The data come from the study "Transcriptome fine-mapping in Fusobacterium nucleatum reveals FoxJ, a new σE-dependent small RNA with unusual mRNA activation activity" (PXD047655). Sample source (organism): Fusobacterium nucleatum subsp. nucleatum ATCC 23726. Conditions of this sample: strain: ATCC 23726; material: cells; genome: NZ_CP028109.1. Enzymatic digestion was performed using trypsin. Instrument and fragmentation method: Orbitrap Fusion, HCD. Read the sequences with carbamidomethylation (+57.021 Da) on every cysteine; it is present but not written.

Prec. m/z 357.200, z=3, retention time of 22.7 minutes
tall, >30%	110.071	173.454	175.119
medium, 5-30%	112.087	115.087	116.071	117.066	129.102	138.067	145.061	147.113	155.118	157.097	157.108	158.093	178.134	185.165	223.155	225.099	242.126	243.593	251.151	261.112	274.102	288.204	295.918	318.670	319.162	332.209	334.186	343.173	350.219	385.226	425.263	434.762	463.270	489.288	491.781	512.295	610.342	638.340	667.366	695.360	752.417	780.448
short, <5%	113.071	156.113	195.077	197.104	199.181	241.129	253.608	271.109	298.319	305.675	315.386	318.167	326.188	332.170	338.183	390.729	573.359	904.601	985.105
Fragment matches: 110.071 imm. H, 112.087 imm. R-17, 117.066 a_2, 129.102 internal GV-28, 145.061 b_2, 157.097 internal GV, 157.108 y_1-18, 158.093 y_1-17, 175.119 y_1, 197.104 internal SH-28, 223.155 internal HL-28, 225.099 internal SH, 251.151 internal HL, 288.204 y_2, 326.188 y_5-17^2+, 338.183 internal SHL, 385.226 y_6^2+, 425.263 y_3, 434.762 y_7^2+, 463.270 y_8^2+, 491.781 y_9^2+, 512.295 y_4, 752.417 y_6-17
Top hit: SGGVTRSHLR
Probability: 99%
Not ruled out: none
PTMs: none
Formula: C43H76N18O14
Calculated mass: 1068.5788 Da
Cleavages seen: 8 of 9
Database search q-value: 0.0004
Protein match: Pyruvate synthase (nifJ, D5RDA3)
Residues: 461-470
Taxon: Fusobacterium nucleatum
Neutral mass: 1068.578 Da
Residues the ladder does not order: T5-R6